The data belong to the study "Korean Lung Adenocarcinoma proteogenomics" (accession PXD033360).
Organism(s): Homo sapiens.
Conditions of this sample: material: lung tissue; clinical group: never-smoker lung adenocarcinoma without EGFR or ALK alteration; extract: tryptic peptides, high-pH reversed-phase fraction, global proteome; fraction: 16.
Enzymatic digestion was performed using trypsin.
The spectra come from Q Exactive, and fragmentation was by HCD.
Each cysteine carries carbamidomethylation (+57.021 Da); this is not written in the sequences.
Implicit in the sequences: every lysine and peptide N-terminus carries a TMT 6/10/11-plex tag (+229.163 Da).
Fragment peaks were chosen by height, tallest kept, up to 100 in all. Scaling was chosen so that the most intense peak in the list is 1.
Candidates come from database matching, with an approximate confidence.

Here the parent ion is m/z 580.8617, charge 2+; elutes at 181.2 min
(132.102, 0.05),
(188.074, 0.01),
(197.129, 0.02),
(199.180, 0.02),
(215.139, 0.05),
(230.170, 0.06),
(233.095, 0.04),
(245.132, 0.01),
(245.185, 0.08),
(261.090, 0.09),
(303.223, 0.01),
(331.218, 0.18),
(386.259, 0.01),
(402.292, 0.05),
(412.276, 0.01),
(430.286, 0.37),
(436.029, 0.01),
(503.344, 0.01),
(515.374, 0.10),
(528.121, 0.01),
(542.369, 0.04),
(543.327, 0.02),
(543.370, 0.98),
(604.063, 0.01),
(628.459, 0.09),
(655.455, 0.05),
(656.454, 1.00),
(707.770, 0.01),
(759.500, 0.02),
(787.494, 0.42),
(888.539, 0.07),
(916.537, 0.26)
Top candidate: TVLIMELI
Probability: 0.99
Calculated monoisotopic mass: 1159.7089 Da | Mass error: -0.1 ppm | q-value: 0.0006 | Protein: ATP synthase F(1) complex subunit beta, mitochondrial (ATP5F1B, P06576) | Species: Homo sapiens
Interpreted peaks: 132.102 y1, 245.185 y2, 331.218 b1, 430.286 b2, 543.370 b3, 656.454 b4, 787.494 b5, 916.537 b6, 412.276 b2-H2O, 303.223 a1, 402.292 a2, 515.374 a3, 628.459 a4, 759.500 a5, 888.539 a6, 233.095 ME-CO internal, 245.132 IM internal, 261.090 ME internal, 230.170 whole tag